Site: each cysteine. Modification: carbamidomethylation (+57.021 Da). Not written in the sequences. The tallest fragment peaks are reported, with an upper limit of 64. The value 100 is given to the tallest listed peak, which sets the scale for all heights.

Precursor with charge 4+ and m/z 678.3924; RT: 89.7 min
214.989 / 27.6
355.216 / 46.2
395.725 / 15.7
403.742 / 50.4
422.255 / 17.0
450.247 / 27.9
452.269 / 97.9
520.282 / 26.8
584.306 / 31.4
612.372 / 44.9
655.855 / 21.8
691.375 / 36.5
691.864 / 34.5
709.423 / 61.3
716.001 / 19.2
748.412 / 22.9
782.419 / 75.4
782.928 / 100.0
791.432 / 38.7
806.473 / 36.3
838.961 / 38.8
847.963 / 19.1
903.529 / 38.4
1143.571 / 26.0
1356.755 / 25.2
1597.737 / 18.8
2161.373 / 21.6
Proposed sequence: GALAHPGRPPPTSAALSLLPPPPPAK(lac)K (confidence 35%); GALAHPGRPPPTSAALSLLPPPPPAKK(lac) (confidence 5%)
The fragments leave the site open.
Annotated peaks under the best match: {"355.216": "y6++", "403.742": "y7++", "422.255": "a5", "450.247": "b5", "452.269": "y8++", "612.372": "y5", "655.855": "b14++", "691.375": "b15++", "709.423": "y6", "782.419": "b17-H2O++", "791.432": "b17++", "806.473": "y7", "838.961": "b18-H2O++", "847.963": "b18++", "903.529": "y8"}

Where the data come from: Organism(s): Homo sapiens. Recorded for this sample: strain: HepG2; material: cells; health: hepatoblastoma; genotype: wild type; extract: lysine lactylation peptide enrichment (pan anti-Kla). enzyme=trypsin. The instrument was Q Exactive HF, and the fragmentation method was HCD.